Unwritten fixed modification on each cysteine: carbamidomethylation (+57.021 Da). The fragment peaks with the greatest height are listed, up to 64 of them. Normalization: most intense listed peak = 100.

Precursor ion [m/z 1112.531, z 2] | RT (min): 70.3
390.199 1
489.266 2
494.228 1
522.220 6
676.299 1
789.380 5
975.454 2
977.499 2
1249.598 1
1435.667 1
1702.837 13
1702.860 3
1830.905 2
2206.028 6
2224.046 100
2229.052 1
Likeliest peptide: YTEQPGIWNGTPYEVVQDK - 0.90
PTMs: none; Formula: C101H146N24O33; Explained intensity: 93%; Bonds covered: 8 of 18; Order taken from the database: Y1-E3, P5-G6, N9-T11, P12-V15, Q17-K19
Ions assigned: 390.199 y3, 489.266 y4, 494.228 a4, 522.220 b4, 676.299 b6, 789.380 b7, 975.454 b8, 977.499 y8, 1249.598 y11, 1435.667 y12, 1702.837 y15, 1830.905 y16, 2224.046 precursor

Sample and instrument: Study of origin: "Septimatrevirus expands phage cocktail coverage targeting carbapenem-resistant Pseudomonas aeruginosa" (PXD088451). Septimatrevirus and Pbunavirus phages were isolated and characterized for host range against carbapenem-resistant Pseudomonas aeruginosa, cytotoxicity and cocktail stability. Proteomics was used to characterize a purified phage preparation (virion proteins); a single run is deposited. The protease here was trypsin. Analysis was carried out on timsTOF HT.